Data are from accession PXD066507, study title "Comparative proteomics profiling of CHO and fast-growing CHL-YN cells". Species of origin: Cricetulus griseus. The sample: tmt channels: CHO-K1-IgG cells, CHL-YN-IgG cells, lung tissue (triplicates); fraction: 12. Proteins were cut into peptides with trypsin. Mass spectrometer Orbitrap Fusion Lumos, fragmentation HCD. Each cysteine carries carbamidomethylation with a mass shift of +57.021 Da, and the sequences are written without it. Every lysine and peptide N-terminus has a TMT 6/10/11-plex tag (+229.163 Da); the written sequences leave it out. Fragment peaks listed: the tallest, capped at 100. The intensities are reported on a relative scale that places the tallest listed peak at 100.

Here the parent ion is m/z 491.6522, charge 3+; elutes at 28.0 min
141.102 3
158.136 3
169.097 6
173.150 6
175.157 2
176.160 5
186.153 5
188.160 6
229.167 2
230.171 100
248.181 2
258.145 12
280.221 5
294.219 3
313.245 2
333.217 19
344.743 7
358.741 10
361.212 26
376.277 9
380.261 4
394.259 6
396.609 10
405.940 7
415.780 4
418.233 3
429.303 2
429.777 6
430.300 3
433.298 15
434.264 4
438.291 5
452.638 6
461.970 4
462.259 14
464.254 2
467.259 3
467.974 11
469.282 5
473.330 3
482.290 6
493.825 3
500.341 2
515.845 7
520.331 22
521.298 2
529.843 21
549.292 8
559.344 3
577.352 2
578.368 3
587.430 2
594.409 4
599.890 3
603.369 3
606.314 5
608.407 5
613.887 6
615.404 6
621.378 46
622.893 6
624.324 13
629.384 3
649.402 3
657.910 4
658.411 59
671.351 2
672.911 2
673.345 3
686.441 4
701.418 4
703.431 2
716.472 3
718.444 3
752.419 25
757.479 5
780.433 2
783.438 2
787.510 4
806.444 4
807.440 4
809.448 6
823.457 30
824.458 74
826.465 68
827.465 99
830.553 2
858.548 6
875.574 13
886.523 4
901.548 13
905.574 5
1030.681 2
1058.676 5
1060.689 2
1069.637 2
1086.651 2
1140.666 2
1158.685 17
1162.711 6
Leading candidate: KEAAKPAA
Match confidence: weak
Observed mass: 1471.935 Da
Ions assigned:
  230.171 intact tag
  258.145 y3+
  294.219 b1++
  358.741 b2++
  394.259 b3++
  429.777 b4++
  587.430 b1+
  599.890 b5-NH3++
  608.407 b5++
  615.404 y4+
  686.441 y5+
  716.472 b2+
  757.479 y6+
  787.510 b3+
  830.553 a4+
  858.548 b4+
  886.523 y7+